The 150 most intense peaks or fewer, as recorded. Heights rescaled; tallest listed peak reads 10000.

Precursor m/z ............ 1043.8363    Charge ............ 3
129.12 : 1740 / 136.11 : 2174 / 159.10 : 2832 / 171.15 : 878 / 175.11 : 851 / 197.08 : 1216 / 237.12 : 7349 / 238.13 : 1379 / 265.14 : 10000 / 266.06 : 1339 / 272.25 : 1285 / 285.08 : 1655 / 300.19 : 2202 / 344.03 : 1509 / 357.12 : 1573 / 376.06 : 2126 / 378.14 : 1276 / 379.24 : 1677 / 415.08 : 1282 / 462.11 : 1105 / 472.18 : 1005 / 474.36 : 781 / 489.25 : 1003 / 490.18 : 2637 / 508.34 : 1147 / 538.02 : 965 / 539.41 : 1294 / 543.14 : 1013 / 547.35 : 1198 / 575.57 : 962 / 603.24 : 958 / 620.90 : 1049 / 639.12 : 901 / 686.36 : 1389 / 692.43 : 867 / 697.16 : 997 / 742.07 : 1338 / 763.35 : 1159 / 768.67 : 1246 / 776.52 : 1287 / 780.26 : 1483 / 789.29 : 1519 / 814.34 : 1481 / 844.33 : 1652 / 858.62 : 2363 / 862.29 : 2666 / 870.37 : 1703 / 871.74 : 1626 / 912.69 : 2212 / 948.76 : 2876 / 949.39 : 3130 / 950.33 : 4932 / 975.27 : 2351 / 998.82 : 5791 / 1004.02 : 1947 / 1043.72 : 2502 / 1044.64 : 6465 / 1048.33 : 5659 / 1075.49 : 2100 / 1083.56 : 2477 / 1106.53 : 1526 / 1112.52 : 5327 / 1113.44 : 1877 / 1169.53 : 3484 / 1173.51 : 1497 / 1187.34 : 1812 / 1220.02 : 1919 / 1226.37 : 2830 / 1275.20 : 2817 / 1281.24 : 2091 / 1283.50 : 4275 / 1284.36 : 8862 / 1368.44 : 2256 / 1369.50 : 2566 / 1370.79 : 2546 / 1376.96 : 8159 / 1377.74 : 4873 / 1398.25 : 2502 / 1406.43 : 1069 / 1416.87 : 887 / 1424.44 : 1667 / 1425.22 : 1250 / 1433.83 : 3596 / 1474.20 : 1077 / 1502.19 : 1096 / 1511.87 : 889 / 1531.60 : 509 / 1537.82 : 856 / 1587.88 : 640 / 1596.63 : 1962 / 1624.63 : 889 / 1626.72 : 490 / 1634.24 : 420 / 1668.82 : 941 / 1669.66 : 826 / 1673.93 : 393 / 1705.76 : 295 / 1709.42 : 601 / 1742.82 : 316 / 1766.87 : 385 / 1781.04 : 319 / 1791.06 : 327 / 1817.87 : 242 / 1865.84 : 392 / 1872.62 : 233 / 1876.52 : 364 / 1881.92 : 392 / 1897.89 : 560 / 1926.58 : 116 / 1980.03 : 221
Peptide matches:
- TYLWDNNQVVVEWLEKHLNEEDEAR	99%
Molecular formula: C139H205N37O46; Cleavages seen: 17 of 24; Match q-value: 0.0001; From protein: acetyl-CoA carboxylase (LOC108715603, A0A1L8HZX3); Organism: Xenopus laevis
Assignments: 265.14 is b2, 1376.96 is y22++, 237.12 is a2, 998.82 is y16++, 1048.33 is y17++, 1112.52 is y9, 1283.50 is y21++, 1169.53 is y19++, 949.39 is y15++, 159.10 is immonium W, 1226.37 is y20++, 862.29 is y7, 490.18 is y4, 1369.50 is y11, 975.27 is y8, 136.11 is immonium Y, 1113.44 is y9 M+1, 844.33 is y7-H2O, 357.12 is y3-H2O, 1106.53 is a9, 742.07 is y12++, 378.14 is b3, 620.90 is y10++, 472.18 is y4-H2O, 1668.82 is y13, 175.11 is y1, 1669.66 is y13 M+1, 1742.82 is b14-H2O

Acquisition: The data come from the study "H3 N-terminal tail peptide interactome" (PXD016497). The sample was obtained from Xenopus laevis. Conditions of this sample: material: egg extract; extract: biotinylated H3.3 N-terminal tail peptide pull-down, streptavidin beads. Proteins were digested with trypsin. Mass spectrometer: Orbitrap Fusion. Fragmentation method: HCD. Fragments were measured at unit resolution, so match them within 0.5 m/z.